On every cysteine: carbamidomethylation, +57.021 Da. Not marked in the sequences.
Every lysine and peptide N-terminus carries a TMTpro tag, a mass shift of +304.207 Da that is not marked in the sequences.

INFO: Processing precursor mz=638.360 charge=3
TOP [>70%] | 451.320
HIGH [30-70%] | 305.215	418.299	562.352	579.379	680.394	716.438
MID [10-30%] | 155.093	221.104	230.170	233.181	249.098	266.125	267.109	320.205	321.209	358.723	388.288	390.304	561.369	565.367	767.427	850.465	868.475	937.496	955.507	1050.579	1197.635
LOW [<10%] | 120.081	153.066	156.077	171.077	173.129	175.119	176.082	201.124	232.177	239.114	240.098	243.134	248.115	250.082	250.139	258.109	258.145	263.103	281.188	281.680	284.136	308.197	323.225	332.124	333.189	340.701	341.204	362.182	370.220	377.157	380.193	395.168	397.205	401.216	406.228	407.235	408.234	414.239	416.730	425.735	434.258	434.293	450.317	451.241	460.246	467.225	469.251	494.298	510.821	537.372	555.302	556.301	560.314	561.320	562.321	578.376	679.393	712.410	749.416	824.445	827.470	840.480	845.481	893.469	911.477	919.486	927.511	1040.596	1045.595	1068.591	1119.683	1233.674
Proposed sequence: LFDSTSLEHQK
Match probability: 99%
Modified residues: only the fixed ones | Bond coverage: 10 of 10 | Source protein: Eukaryotic translation initiation factor 3 subunit I (Eif3i, B0BNA7) | Location: 214-224 | Species: Rattus norvegicus | Measured neutral mass: 1912.058 Da | Residues the ladder does not order: none
Labelled peaks: y1 at 451.320, y2 at 579.379, y3 at 716.438, y3++ at 358.723, y4 at 845.481, y6 at 1045.595, y8 at 1233.674, b1 at 418.299, b2 at 565.367, b3 at 680.394, b4 at 767.427, b5 at 868.475, b6 at 955.507, b7 at 1068.591, b8 at 1197.635, y1-NH3 at 434.293, y2-H2O at 561.369, y2-NH3 at 562.352, y2-NH3++ at 281.680, y4-H2O at 827.470, y4-H2O++ at 414.239, b4-H2O at 749.416, b5-H2O at 850.465, b6-H2O at 937.496, b7-H2O at 1050.579, a1 at 390.304, a2 at 537.372, a5 at 840.480, a6 at 927.511, a7 at 1040.596, int. SL-CO at 173.129, int. SL at 201.124, int. EH-CO at 239.114, int. LE at 243.134, int. EH-H2O at 249.098, int. FD at 263.103, int. HQ at 266.125, int. EH at 267.109, int. LEH-H2O at 362.182, int. EHQ-H2O at 377.157, int. LEH at 380.193, int. EHQ at 395.168, int. SLEH at 467.225, immonium F at 120.081, tag ion at 305.215

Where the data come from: Biological source: Rattus norvegicus. Experimental condition: material: whole brain. The proteins had been digested by trypsin. Spectra were acquired by HCD fragmentation; the instrument was Orbitrap Fusion.